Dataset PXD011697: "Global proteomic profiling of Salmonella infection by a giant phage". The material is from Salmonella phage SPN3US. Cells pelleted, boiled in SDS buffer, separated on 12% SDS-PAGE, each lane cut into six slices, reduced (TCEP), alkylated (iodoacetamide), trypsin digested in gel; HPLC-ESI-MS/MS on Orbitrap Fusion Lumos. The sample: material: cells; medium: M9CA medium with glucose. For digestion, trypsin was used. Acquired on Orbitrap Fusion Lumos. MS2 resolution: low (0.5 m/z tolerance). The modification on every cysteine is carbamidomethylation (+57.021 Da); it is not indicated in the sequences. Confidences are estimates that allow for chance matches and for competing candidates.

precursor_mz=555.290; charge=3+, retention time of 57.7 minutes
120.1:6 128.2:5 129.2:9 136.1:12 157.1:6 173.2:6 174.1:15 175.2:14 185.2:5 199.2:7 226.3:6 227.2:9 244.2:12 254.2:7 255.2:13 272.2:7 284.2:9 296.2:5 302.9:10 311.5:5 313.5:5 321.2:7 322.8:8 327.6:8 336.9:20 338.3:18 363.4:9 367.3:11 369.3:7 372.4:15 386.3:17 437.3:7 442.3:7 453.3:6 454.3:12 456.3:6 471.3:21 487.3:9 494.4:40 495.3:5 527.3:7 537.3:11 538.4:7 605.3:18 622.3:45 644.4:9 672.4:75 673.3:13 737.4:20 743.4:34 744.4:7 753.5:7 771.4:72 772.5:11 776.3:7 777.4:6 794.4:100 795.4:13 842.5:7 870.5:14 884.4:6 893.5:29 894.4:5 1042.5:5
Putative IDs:
1. RPLSW[Dioxidation]VVGDQGVYR (90%)
Modifications: dioxidation on W5
Elemental formula: C74H114N22O22
Share of listed intensity explained: 68%
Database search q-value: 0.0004
Neutral mass: 1662.848 Da
Ions assigned: a1 at 129.2, Y immonium at 136.1, y1-H2O at 157.1, y1 at 175.2, a2 at 226.3, b2 at 254.2, y2-NH3 at 321.2, b5++ at 336.9, y2 at 338.3, b3 at 367.3, y6++ at 369.3, b6++ at 386.3, b4 at 454.3, y4 at 494.4, y4 iso1 at 495.3, y5-NH3 or b11-H2O++ at 605.3, y5 at 622.3, a5 at 644.4, b5 at 672.4, b5 iso1 at 673.3, y6 at 737.4, b6-H2O at 753.5, b6 at 771.4, b6 iso1 at 772.5, y7-H2O at 776.3, y7 at 794.4, y7 iso1 at 795.4, b7 at 870.5, y8 at 893.5, y8 iso1 at 894.4, b9 at 1042.5